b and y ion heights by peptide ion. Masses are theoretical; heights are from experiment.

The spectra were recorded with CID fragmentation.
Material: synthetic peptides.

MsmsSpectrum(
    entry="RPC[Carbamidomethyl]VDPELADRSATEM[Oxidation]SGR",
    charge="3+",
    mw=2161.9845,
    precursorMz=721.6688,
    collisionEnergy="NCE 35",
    peaks={768.360: (100, "y14²⁺"), 628.287: (75, "b5"), 655.312: (22, "y12²⁺"), 655.320: (22, "b11²⁺"), 505.738: (16, "y9²⁺"), 854.367: (14, "y8"), 854.383: (14, "b7"), 849.399: (9, "b15²⁺"), 1153.531: (8, "b10"), 696.298: (5, "y6"), 698.836: (3, "b12²⁺"), 466.208: (3, "y4"), 825.873: (2, "y15²⁺"), 967.467: (2, "b8"), 595.250: (2, "y5"), 519.755: (2, "b9²⁺"), 484.237: (1, "b8²⁺"), 875.407: (1, "y16²⁺"), 784.878: (1, "b14²⁺"), 922.917: (1, "b16²⁺"), 513.260: (1, "b4"), 563.251: (1, "y10²⁺"), 577.269: (1, "b10²⁺"), 966.433: (1, "b17²⁺"), 254.161: (1, "b2"), 1010.468: (1, "y9"), 955.423: (1, "y17²⁺"), 598.770: (1, "y11²⁺"), 1038.504: (1, "b9"), 319.172: (1, "y3"), 734.354: (1, "b13²⁺"), 427.687: (1, "y8²⁺"), 427.695: (1, "b7²⁺"), 1125.495: (1, "y10"), 414.192: (1, "b3"), 257.134: (1, "b4²⁺"), 298.129: (1, "y5²⁺"), 232.140: (1, "y2"), 384.171: (1, "y7²⁺"), 725.340: (1, "b6"), 363.174: (1, "b6²⁺"), 1196.532: (1, "y11"), 1309.616: (1, "y12"), 1309.632: (1, "b11")}
)

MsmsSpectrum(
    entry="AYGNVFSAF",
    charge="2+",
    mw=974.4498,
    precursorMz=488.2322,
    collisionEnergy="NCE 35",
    peaks={471.224: (100, "y4"), 505.241: (44, "b5"), 166.086: (36, "y1"), 810.378: (33, "b8"), 406.172: (28, "b4"), 652.309: (15, "b6"), 324.155: (14, "y3"), 235.108: (7, "b2"), 570.292: (6, "y5"), 237.123: (4, "y2"), 292.129: (3, "b3"), 739.341: (3, "b7"), 741.357: (1, "y7"), 684.335: (1, "y6")}
)

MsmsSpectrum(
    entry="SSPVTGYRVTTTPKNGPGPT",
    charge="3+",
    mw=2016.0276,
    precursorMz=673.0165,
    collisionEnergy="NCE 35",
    peaks={823.928: (100, "y16²⁺"), 773.405: (81, "y15²⁺"), 921.989: (80, "y18²⁺"), 767.405: (73, "y8"), 625.822: (56, "b12²⁺"), 900.966: (38, "b18²⁺"), 744.894: (24, "y14²⁺"), 873.463: (24, "y17²⁺"), 524.775: (23, "b10²⁺"), 384.206: (22, "y8²⁺"), 371.193: (16, "y4"), 969.500: (16, "y10"), 868.452: (15, "y9"), 575.299: (13, "b11²⁺"), 474.251: (10, "b9²⁺"), 529.262: (10, "b6"), 585.312: (8, "y12²⁺"), 434.730: (8, "y9²⁺"), 472.240: (8, "b5"), 949.492: (8, "b19²⁺"), 1250.638: (8, "b12"), 485.254: (6, "y10²⁺"), 947.495: (6, "b9"), 535.777: (6, "y11²⁺"), 1048.542: (6, "b10"), 217.118: (6, "y2"), 872.455: (6, "b17²⁺"), 542.257: (5, "y6"), 1070.548: (5, "y11"), 428.214: (5, "y5"), 848.426: (5, "b8"), 795.418: (4, "b15²⁺"), 1149.590: (4, "b11"), 692.325: (3, "b7"), 424.717: (3, "b8²⁺"), 272.124: (2, "b3"), 738.396: (2, "b14²⁺"), 274.140: (1, "y3"), 1169.616: (1, "y12"), 965.505: (1, "y19²⁺")}
)

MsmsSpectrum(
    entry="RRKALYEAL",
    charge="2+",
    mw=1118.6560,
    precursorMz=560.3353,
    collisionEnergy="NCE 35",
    peaks={459.269: (100, "b7²⁺"), 495.245: (40, "y4"), 494.788: (37, "b8²⁺"), 394.748: (9, "b6²⁺"), 313.210: (7, "b2"), 313.216: (7, "b5²⁺"), 807.461: (7, "y7"), 608.329: (6, "y5"), 441.304: (5, "b3"), 512.342: (4, "b4"), 404.234: (3, "y7²⁺"), 679.366: (2, "y6"), 625.426: (2, "b5"), 963.562: (2, "y8"), 788.489: (2, "b6"), 203.139: (2, "y2"), 332.182: (1, "y3"), 256.674: (1, "b4²⁺"), 917.532: (1, "b7"), 988.569: (1, "b8")}
)

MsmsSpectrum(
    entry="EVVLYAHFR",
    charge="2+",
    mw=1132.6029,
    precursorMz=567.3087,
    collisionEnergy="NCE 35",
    peaks={693.347: (100, "y5"), 453.253: (69, "y7²⁺"), 806.431: (61, "y6"), 530.283: (58, "y4"), 905.499: (33, "y7"), 459.246: (25, "y3"), 328.187: (21, "b3"), 322.187: (17, "y2"), 403.719: (16, "y6²⁺"), 229.118: (16, "b2"), 812.430: (10, "b7"), 441.271: (9, "b4"), 347.177: (8, "y5²⁺"), 502.787: (7, "y8²⁺"), 604.334: (6, "b5"), 675.371: (5, "b6"), 959.499: (5, "b8"), 175.119: (2, "y1"), 265.645: (1, "y4²⁺"), 1004.568: (1, "y8"), 480.253: (1, "b8²⁺")}
)

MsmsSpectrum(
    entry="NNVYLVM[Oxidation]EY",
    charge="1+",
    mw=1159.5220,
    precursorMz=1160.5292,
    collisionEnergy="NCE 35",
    peaks={833.375: (100, "y6"), 979.455: (93, "b8"), 703.377: (73, "b6"), 850.413: (41, "b7"), 604.309: (37, "b5"), 670.312: (36, "y5"), 557.228: (22, "y4"), 458.159: (19, "y3"), 932.443: (13, "y7"), 491.225: (7, "b4"), 1046.486: (3, "y8"), 328.162: (2, "b3")}
)

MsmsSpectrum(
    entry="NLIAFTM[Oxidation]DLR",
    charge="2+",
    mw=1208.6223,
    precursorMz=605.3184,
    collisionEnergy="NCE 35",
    peaks={869.419: (100, "y7"), 341.218: (44, "b3"), 798.381: (41, "y6"), 982.503: (41, "y8"), 651.313: (19, "y5"), 491.755: (18, "y8²⁺"), 412.255: (13, "b4"), 228.134: (12, "b2"), 559.324: (8, "b5"), 550.265: (7, "y4"), 922.434: (5, "b8"), 288.203: (5, "y2"), 1035.518: (4, "b9"), 660.372: (3, "b6"), 403.230: (3, "y3"), 807.407: (2, "b7"), 548.297: (2, "y9²⁺"), 399.694: (1, "y6²⁺"), 175.119: (1, "y1"), 435.213: (1, "y7²⁺"), 326.160: (1, "y5²⁺"), 1095.587: (1, "y9")}
)

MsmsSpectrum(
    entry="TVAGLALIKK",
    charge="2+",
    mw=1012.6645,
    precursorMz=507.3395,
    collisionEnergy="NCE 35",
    peaks={813.556: (100, "y8"), 407.281: (66, "y8²⁺"), 742.519: (28, "y7"), 201.123: (22, "b2"), 572.413: (18, "y5"), 456.816: (8, "y9²⁺"), 685.497: (6, "y6"), 275.208: (6, "y2"), 388.292: (5, "y3"), 272.160: (4, "b3"), 739.471: (3, "b8"), 626.387: (3, "b7"), 371.763: (3, "y7²⁺"), 343.252: (2, "y6²⁺"), 442.266: (2, "b5"), 329.182: (1, "b4"), 867.566: (1, "b9"), 147.113: (1, "y1"), 513.303: (1, "b6"), 434.287: (1, "b9²⁺"), 912.624: (1, "y9"), 501.376: (1, "y4"), 286.710: (1, "y5²⁺")}
)

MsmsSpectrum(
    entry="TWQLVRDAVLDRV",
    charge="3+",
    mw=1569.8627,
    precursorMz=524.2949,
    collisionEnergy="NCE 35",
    peaks={642.375: (100, "y11²⁺"), 502.298: (61, "y4"), 485.759: (39, "b8²⁺"), 288.134: (25, "b2"), 578.346: (25, "y10²⁺"), 472.270: (24, "y8²⁺"), 601.367: (21, "y5"), 535.293: (14, "b9²⁺"), 389.214: (13, "y3"), 970.510: (8, "b8"), 727.399: (8, "b12²⁺"), 591.835: (7, "b10²⁺"), 787.431: (6, "y7"), 392.727: (5, "b6²⁺"), 450.240: (5, "b7²⁺"), 416.193: (5, "b3"), 735.415: (4, "y12²⁺"), 274.187: (3, "y2"), 672.404: (3, "y6"), 301.187: (2, "y5²⁺"), 628.345: (2, "b5"), 1069.579: (2, "b9"), 784.446: (2, "b6"), 251.653: (2, "y4²⁺"), 529.277: (1, "b4"), 899.473: (1, "b7"), 336.706: (1, "y6²⁺"), 394.219: (1, "y7²⁺"), 195.111: (1, "y3²⁺")}
)

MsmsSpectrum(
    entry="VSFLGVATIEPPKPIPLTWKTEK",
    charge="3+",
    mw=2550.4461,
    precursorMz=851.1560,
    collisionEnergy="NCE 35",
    peaks={1053.104: (100, "y19²⁺"), 975.059: (61, "y17²⁺"), 832.475: (61, "y14²⁺"), 767.953: (53, "y13²⁺"), 823.979: (34, "b16²⁺"), 939.540: (34, "y16²⁺"), 1109.646: (24, "y20²⁺"), 1024.593: (21, "y18²⁺"), 1183.180: (19, "y21²⁺"), 889.017: (16, "y15²⁺"), 1002.562: (12, "y8"), 1017.562: (10, "b10"), 1226.696: (9, "y22²⁺"), 775.435: (6, "b8"), 775.453: (6, "b15²⁺"), 603.350: (6, "b6"), 674.387: (5, "b7"), 504.282: (5, "b5"), 606.853: (5, "y10²⁺"), 1212.699: (5, "y10"), 501.785: (4, "y8²⁺"), 447.260: (4, "b4"), 558.327: (4, "y9²⁺"), 792.425: (4, "y6"), 719.427: (4, "y12²⁺"), 334.176: (3, "b3"), 718.911: (3, "b14²⁺"), 931.045: (3, "b18²⁺"), 888.519: (3, "b9"), 505.298: (2, "y4"), 1549.899: (2, "b15"), 377.203: (2, "y3"), 1339.762: (1, "b13"), 670.900: (1, "y11²⁺"), 691.377: (1, "y5"), 1115.646: (1, "y9"), 1138.656: (1, "b21²⁺"), 1340.794: (1, "y11"), 905.509: (1, "y7"), 453.258: (1, "y7²⁺"), 346.192: (1, "y5²⁺"), 880.521: (1, "b17²⁺"), 670.385: (1, "b13²⁺"), 1211.667: (1, "b12"), 396.716: (1, "y6²⁺"), 1436.815: (1, "b14"), 276.155: (1, "y2"), 1534.899: (1, "y13"), 253.153: (1, "y4²⁺"), 1777.026: (1, "y15"), 1437.846: (1, "y12")}
)

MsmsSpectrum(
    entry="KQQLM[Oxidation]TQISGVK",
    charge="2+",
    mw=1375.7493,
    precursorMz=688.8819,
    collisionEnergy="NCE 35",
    peaks={615.829: (100, "b11²⁺"), 1120.603: (46, "y10"), 624.834: (35, "y11²⁺"), 732.425: (33, "y7"), 992.544: (30, "y9"), 390.235: (28, "y4"), 879.460: (25, "y8"), 1230.651: (24, "b11"), 1248.662: (18, "y11"), 987.529: (16, "b8"), 503.319: (14, "y5"), 303.203: (12, "y3"), 631.377: (12, "y6"), 1131.583: (11, "b10"), 1074.561: (10, "b9"), 257.161: (7, "b2"), 874.445: (7, "b7"), 498.303: (6, "b4"), 645.339: (6, "b5"), 496.776: (5, "y9²⁺"), 566.295: (4, "b10²⁺"), 385.219: (4, "b3"), 494.268: (3, "b8²⁺"), 246.181: (3, "y2"), 746.387: (2, "b6"), 440.234: (2, "y8²⁺"), 537.784: (1, "b9²⁺"), 316.192: (1, "y6²⁺")}
)

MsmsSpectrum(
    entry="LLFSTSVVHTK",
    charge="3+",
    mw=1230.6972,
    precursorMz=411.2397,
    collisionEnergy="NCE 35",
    peaks={503.272: (100, "y9²⁺"), 227.175: (11, "b2"), 559.814: (5, "y10²⁺"), 429.738: (4, "y8²⁺"), 484.288: (2, "y4"), 386.222: (1, "y7²⁺"), 335.698: (1, "y6²⁺"), 374.244: (1, "b3"), 771.436: (1, "y7"), 670.388: (1, "y6"), 385.219: (1, "y3"), 583.356: (1, "y5"), 248.160: (1, "y2"), 292.182: (1, "y5²⁺"), 492.779: (1, "b9²⁺"), 649.356: (1, "b6"), 242.648: (1, "y4²⁺"), 858.468: (1, "y8"), 461.276: (1, "b4"), 748.424: (1, "b7"), 147.113: (1, "y1"), 543.303: (1, "b10²⁺"), 193.113: (1, "y3²⁺")}
)

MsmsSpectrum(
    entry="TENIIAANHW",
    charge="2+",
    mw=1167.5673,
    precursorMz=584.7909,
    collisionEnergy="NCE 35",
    peaks={711.357: (100, "y6"), 598.273: (71, "y5"), 527.236: (59, "y4"), 458.225: (50, "b4"), 571.309: (42, "b5"), 938.484: (41, "y8"), 642.346: (20, "b6"), 964.485: (18, "b9"), 482.746: (18, "b9²⁺"), 456.199: (16, "y3"), 345.140: (16, "b3"), 231.098: (16, "b2"), 205.097: (13, "y1"), 824.441: (10, "y7"), 469.746: (10, "y8²⁺"), 534.267: (7, "y9²⁺"), 713.383: (7, "b7"), 342.156: (6, "y2"), 827.426: (4, "b8"), 356.182: (3, "y6²⁺")}
)